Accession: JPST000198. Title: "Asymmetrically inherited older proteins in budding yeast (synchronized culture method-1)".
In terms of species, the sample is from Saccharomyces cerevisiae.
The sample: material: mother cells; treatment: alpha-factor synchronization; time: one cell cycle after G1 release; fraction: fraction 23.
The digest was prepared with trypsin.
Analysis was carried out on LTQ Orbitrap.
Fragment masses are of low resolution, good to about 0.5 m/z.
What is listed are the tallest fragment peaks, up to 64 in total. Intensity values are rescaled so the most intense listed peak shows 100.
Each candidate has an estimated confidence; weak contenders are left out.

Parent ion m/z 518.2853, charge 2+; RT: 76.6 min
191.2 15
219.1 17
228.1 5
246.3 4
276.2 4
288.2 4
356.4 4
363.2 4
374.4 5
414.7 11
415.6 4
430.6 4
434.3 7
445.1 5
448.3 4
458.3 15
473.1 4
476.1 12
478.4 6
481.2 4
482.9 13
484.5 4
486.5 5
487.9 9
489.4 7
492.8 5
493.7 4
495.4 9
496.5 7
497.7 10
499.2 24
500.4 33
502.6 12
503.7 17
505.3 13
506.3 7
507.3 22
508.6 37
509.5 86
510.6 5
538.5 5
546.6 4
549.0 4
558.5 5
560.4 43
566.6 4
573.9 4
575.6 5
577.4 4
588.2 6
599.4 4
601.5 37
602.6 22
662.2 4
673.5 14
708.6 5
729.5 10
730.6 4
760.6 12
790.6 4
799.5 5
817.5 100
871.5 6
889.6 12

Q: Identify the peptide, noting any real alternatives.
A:
1. AFGSIWQVK [almost certain, 99%]

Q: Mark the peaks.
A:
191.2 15 a2
219.1 17 b2
228.1 5 unassigned
246.3 4 y2
276.2 4 b3
288.2 4 unassigned
356.4 4 y3-H2O
363.2 4 b4
374.4 5 y3
414.7 11 unassigned
415.6 4 unassigned
430.6 4 unassigned
434.3 7 unassigned
445.1 5 unassigned
448.3 4 a5
458.3 15 b5-H2O
473.1 4 unassigned
476.1 12 unassigned
478.4 6 unassigned
481.2 4 unassigned
482.9 13 y8++
484.5 4 unassigned
486.5 5 unassigned
487.9 9 unassigned
489.4 7 unassigned
492.8 5 unassigned
493.7 4 unassigned
495.4 9 unassigned
496.5 7 unassigned
497.7 10 unassigned
499.2 24 unassigned
500.4 33 unassigned
502.6 12 unassigned
503.7 17 unassigned
505.3 13 unassigned
506.3 7 unassigned
507.3 22 unassigned
508.6 37 unassigned
509.5 86 p-H2O++
510.6 5 unassigned
538.5 5 unassigned
546.6 4 unassigned
549.0 4 unassigned
558.5 5 unassigned
560.4 43 y4
566.6 4 unassigned
573.9 4 unassigned
575.6 5 unassigned
577.4 4 unassigned
588.2 6 unassigned
599.4 4 unassigned
601.5 37 unassigned
602.6 22 unassigned
662.2 4 unassigned
673.5 14 y5
708.6 5 unassigned
729.5 10 unassigned
730.6 4 unassigned
760.6 12 y6
790.6 4 b7
799.5 5 y7-H2O
817.5 100 y7
871.5 6 b8-H2O
889.6 12 b8

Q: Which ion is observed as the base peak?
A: m/z 817.5 is identified as y7, representing the last 7 residues (GSIWQVK), charge 1+.

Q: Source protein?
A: Mediator of RNA polymerase II transcription subunit 7 (MED7, Q08278), residues 78 to 86.

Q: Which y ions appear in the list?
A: y2, y3, y4, y5, y6, y7 and y8.

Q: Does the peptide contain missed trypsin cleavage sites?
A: Count: 0.